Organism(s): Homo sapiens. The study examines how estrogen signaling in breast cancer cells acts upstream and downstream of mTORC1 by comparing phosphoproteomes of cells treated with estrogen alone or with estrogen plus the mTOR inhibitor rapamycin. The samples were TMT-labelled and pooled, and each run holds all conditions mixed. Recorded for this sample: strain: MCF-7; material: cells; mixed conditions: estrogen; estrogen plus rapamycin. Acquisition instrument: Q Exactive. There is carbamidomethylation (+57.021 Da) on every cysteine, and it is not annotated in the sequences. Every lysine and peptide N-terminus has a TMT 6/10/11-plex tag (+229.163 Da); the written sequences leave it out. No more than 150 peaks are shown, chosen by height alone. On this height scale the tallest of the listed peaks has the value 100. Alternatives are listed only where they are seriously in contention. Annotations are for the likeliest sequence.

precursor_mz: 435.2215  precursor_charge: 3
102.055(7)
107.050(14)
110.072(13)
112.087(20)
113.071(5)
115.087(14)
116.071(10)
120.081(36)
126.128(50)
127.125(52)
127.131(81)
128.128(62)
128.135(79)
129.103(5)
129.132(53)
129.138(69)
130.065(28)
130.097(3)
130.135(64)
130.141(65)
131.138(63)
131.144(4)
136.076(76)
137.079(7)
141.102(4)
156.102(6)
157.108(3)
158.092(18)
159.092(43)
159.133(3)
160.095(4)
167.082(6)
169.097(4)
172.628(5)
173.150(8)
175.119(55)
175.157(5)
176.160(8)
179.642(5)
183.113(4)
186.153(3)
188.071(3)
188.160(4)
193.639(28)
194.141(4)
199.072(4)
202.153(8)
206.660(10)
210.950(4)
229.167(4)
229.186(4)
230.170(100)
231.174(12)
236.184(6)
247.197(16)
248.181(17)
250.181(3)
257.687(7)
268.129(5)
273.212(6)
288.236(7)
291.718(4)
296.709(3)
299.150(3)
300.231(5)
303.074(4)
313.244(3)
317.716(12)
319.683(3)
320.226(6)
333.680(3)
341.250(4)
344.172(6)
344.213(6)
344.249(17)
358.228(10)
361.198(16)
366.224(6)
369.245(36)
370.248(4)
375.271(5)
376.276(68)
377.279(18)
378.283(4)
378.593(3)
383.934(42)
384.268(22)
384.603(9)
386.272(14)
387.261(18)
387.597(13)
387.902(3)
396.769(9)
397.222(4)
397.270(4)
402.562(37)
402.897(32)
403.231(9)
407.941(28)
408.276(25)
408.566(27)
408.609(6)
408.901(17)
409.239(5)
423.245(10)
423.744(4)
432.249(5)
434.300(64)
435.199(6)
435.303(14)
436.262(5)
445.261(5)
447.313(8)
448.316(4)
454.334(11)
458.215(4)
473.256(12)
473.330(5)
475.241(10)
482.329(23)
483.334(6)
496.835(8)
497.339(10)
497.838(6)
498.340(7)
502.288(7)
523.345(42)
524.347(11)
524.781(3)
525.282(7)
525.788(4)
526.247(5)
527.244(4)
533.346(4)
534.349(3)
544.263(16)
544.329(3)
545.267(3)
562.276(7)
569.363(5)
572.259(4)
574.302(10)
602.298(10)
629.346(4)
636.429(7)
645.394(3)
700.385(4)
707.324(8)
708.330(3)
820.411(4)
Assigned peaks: 175.119: y1 +R, 361.198: y2 +W, 475.241: y3 +N, 386.272: b1 +R, 193.639: b1++, 250.181: b2++ +L, 157.108: y1-H2O, 158.092: y1-NH3, 344.172: y2-NH3, 458.215: y3-NH3, 544.263: y4-H3PO4, 707.324: y5-H3PO4, 820.411: y6-H3PO4, 482.329: b2-NH3, 645.394: b3-NH3, 366.224: b4-H3PO4++, 423.245: b5-H3PO4++, 402.562: precursor-H3PO4+++, 112.087: imm R-NH3, 136.076: imm Y, 159.092: imm W, 230.170: tag ion, 126.128: tag reporter, 127.125: tag reporter, 127.131: tag reporter, 128.128: tag reporter, 128.135: tag reporter, 129.132: tag reporter, 129.138: tag reporter, 130.135: tag reporter, 130.141: tag reporter, 131.138: tag reporter, 131.144: tag reporter, 137.079: imm Y isotope, 160.095: imm W isotope, 194.141: b1++ isotope, 231.174: tag ion isotope, 402.897: precursor-H3PO4+++ isotope, 403.231: precursor-H3PO4+++ 2nd isotope, 423.744: b5-H3PO4++ isotope, 483.334: b2-NH3 isotope, 545.267: y4-H3PO4 isotope, 708.330: y5-H3PO4 isotope
Matches:
#1 RLYS[Phospho]NWR	99%
Chemical formula: C53[13C]4H88N16[15N]O16P
Monoisotopic mass: 1302.6437 Da
Precursor mass error: -0.8 ppm
Matched intensity: 54%
Cleavages seen: 5 of 6
Protein match: FACT complex subunit SPT16 (SUPT16H, Q9Y5B9)
Position in protein: 16-22
Protein's organism: Homo sapiens
Neutral mass: 1302.643 Da